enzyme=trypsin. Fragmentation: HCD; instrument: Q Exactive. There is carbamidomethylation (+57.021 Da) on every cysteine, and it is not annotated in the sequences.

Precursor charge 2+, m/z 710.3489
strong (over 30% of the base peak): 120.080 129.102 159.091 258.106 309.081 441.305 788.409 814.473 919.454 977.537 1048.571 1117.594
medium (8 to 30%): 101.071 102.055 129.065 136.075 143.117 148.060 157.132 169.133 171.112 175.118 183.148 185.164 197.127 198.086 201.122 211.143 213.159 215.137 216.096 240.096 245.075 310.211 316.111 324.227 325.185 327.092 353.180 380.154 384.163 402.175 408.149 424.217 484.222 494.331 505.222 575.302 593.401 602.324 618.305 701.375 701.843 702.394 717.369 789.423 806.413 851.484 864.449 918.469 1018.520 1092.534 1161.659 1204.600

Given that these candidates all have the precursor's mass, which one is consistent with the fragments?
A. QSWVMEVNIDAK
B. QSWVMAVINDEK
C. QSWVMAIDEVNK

Final answer: B, QSWVMAVINDEK. Ion matches (b and y): 6 for A, 9 for B and 7 for C.

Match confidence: 99%
What each peak is: y8 = 919.45; immonium W = 159.09; y1-H2O = 129.10; y7 = 788.41; y6 = 717.37; y9 = 1018.52; y5 = 618.31; b4-NH3 = 484.22; y4 = 505.22; a1 = 101.07; b2-H2O = 198.09; b3 = 402.18; y10 = 1204.60; immonium E = 102.06; b2 = 216.10; b3-H2O = 384.16